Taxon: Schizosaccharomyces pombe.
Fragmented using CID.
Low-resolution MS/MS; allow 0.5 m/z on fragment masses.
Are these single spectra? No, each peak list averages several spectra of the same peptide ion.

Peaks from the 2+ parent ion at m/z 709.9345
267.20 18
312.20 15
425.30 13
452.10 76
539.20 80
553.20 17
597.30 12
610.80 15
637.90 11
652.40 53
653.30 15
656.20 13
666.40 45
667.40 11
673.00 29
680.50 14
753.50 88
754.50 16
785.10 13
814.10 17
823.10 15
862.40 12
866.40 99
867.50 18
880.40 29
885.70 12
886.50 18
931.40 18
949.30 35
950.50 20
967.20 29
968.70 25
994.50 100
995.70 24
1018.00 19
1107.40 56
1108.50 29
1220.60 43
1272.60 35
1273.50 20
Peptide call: VVLIQITISSAFK
Conf.: almost certain
Could also be: none in contention
Calculated mass: 1417.8545 Da
Cleavages seen: 9 of 12
Peak identities:
267.20 18 unknown
312.20 15 b3
425.30 13 b4
452.10 76 y4
539.20 80 y5
553.20 17 b5
597.30 12 unknown
610.80 15 y11++
637.90 11 unknown
652.40 53 y6
653.30 15 y6 13C
656.20 13 unknown
666.40 45 b6
667.40 11 b6 13C
673.00 29 unknown
680.50 14 unknown
753.50 88 y7
754.50 16 y7 13C
785.10 13 unknown
814.10 17 unknown
823.10 15 unknown
862.40 12 b8-H2O
866.40 99 y8
867.50 18 y8 13C
880.40 29 b8
885.70 12 unknown
886.50 18 unknown
931.40 18 unknown
949.30 35 unknown
950.50 20 unknown
967.20 29 unknown
968.70 25 unknown
994.50 100 y9
995.70 24 unknown
1018.00 19 unknown
1107.40 56 y10
1108.50 29 unknown
1220.60 43 y11
1272.60 35 b12
1273.50 20 b12 13C